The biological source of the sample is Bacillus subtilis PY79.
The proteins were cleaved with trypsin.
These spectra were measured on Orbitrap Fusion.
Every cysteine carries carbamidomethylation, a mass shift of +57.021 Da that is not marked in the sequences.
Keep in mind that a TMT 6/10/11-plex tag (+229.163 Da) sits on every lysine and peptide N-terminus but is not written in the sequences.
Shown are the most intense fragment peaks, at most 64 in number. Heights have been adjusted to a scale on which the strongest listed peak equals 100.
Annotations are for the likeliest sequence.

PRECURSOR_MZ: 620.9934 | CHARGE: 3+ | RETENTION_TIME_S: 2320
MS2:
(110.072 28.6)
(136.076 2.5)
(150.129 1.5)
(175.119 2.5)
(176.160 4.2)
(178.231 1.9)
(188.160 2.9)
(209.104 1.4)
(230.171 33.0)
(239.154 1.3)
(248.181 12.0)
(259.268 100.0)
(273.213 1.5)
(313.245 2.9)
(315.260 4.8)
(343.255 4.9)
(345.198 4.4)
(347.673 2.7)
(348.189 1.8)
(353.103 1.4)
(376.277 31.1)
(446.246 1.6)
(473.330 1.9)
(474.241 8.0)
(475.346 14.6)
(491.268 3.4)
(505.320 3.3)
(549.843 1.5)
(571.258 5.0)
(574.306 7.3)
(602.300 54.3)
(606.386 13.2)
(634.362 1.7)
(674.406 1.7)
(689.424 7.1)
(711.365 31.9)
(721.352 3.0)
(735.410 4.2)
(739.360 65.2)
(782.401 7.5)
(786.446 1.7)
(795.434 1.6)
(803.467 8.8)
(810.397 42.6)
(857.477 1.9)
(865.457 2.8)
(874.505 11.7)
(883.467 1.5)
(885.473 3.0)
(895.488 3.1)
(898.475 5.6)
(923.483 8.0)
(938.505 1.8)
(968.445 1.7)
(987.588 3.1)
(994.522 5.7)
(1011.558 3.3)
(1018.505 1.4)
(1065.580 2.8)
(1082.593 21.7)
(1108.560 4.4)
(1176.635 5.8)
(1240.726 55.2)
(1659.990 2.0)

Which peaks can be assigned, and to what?
376.28 → y1
475.35 → y2
606.39 → y3
938.51 → y6
345.20 → b1
474.24 → b2
602.30 → b3
739.36 → b4
810.40 → b5
923.48 → b6
994.52 → b7
1108.56 → b8
689.42 → y4-CH4SO
735.41 → y4-H2O
803.47 → y5-CH4SO
874.51 → y6-CH4SO
987.59 → y7-CH4SO
721.35 → b4-H2O
446.25 → a2
574.31 → a3
711.37 → a4
782.40 → a5
895.49 → a6
209.10 → HA internal
110.07 → imm. H
230.17 → whole tag

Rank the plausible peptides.
1) DEQHAIANM[Oxidation]MVK (98%)